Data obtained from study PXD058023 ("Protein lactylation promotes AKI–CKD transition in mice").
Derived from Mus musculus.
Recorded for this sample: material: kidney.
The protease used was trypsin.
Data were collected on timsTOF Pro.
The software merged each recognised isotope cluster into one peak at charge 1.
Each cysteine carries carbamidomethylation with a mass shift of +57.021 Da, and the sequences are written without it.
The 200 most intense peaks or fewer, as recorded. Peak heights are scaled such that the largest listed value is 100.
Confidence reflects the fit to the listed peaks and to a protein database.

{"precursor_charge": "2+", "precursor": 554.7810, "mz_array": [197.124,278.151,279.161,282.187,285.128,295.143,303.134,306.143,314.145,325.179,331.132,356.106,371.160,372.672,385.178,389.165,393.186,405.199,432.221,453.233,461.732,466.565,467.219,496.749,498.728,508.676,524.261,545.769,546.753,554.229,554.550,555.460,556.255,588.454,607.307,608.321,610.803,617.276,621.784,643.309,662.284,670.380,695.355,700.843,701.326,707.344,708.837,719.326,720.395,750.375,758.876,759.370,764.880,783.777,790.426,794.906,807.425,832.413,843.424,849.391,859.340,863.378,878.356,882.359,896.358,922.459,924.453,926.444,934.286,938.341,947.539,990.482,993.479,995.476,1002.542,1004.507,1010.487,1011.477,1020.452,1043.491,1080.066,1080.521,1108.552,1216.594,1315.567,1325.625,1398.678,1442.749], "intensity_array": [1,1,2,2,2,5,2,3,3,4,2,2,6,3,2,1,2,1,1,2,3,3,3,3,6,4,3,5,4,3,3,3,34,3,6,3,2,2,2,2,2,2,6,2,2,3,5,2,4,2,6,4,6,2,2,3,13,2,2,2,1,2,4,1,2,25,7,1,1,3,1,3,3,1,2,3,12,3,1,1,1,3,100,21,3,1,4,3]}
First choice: VSDSIK(+86.04)DMK
Probability correct: 0.85
Alternative assignments: VSDSIKDMK(+86.04), 0.05
Localization is not certain.
PTMs: hydroxyisobutyrylation on K6; Calculated monoisotopic mass: 1107.5482 Da; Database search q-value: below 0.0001; Source protein: Cordon-bleu protein-like 1 (Cobll1, Q3UMF0); Residues: 583-591; Measured neutral mass: 1107.547 Da
Fragment ions (first sequence): y2 278.151; b4-18 371.160; b4 389.165; y3 393.186; y7^2+ 461.732; precursor-18^2+ 545.769; y4 607.307; y5 720.395; y6 807.425; y7 922.459; precursor 1108.552